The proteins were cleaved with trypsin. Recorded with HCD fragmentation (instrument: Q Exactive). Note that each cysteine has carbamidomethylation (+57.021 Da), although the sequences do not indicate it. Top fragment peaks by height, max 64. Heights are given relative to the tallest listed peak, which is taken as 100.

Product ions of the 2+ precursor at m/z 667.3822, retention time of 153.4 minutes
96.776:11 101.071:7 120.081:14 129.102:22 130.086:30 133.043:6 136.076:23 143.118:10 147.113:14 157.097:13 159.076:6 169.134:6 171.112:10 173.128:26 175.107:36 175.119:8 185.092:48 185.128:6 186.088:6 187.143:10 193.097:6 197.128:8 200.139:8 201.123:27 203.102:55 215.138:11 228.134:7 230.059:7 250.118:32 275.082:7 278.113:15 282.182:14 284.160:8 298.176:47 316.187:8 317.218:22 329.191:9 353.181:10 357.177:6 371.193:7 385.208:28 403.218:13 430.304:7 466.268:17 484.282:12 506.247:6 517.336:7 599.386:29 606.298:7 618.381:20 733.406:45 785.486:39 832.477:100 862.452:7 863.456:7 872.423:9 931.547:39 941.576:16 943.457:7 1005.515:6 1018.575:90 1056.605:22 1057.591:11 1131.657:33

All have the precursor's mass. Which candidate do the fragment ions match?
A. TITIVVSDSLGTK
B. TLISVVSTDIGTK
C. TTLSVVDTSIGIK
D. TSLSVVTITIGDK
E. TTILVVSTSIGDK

The answer is TTLSVVDTSIGIK, option C. Compare the matched b and y ions: 4 for A, 2 for B, 13 for C, 1 for D and 5 for E.

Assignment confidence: 99%
Annotation: y1 147.11, y3 317.22, y4 430.30, y5 517.34, y6 618.38, y7 733.41, y8 832.48, y9 931.55, y10 1018.58, y11 1131.66, b2 203.10, b3 316.19, b4 403.22, y1-18 129.10, y1-17 130.09, b2-18 185.09, b3-18 298.18, b4-18 385.21, b5-18 484.28, a2 175.11, int. IG-28 143.12, int. IG 171.11, int. LS-28 173.13, int. TL-28 187.14, int. TL-18 197.13, int. LS 201.12, int. TL 215.14